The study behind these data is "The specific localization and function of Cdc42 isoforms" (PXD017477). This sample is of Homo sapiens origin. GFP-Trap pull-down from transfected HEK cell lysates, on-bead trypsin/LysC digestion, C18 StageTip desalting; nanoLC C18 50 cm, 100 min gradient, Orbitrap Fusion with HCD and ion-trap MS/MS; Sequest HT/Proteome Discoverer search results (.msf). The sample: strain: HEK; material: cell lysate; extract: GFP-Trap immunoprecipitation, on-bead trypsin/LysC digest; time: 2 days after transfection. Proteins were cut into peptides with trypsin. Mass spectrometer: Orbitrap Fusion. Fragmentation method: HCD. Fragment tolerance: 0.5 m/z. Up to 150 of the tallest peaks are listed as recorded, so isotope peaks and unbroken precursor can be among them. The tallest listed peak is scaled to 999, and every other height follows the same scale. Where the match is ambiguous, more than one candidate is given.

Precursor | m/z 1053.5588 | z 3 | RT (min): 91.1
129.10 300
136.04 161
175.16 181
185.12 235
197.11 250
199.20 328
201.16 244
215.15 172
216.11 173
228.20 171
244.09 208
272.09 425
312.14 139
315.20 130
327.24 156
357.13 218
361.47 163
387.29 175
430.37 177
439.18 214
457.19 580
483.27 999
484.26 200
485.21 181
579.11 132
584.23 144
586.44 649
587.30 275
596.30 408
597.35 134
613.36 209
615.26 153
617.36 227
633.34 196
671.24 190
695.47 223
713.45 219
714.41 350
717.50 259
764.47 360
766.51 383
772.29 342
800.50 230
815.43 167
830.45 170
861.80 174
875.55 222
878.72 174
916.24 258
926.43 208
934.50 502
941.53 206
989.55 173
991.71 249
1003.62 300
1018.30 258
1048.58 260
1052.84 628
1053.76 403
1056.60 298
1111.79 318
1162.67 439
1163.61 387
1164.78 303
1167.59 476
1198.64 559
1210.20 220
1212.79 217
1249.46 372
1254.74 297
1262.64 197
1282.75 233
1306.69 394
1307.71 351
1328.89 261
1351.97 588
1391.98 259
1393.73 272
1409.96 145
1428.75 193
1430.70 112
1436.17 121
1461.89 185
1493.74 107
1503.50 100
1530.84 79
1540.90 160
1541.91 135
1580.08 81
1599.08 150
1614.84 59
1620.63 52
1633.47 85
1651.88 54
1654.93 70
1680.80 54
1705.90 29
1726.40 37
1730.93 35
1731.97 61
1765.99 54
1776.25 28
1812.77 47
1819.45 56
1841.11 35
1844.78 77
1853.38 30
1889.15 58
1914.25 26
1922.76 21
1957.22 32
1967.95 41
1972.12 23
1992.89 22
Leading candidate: NTKLPPLPGSGSILENFSGSGGGGPAGLLPNPR (secure)
PTMs: none
Elemental formula: C139H224N40O44
Monoisotopic mass: 3157.6520 Da
Precursor mass error: +0.8 ppm
Share of listed intensity explained: 36%
Backbone bonds with an ion: 18 of 32
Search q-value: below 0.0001
From protein: Zinc finger protein GLI2 (GLI2, P10070)
Fragment ions: 483.27 y4, 1351.97 y29 2+, 457.19 b4, 934.50 y9, 1162.67 y13, 272.09 y2, 596.30 y5, 1306.69 y15, 1163.61 y13 isotope, 766.51 y7, 1249.46 y14, 764.47 b7, 1307.71 y15 isotope, 1254.74 y27 2+, 1393.73 y16, 1048.58 y11, 439.18 b4-H2O, 484.26 y4 isotope, 1262.64 b13, 633.34 b6-H2O, 175.16 y1, 216.11 b2, 1540.90 y17, 327.24 b3-NH3, 1541.91 y17 isotope, 597.35 y5 isotope, 1654.93 y18, 1765.99 b17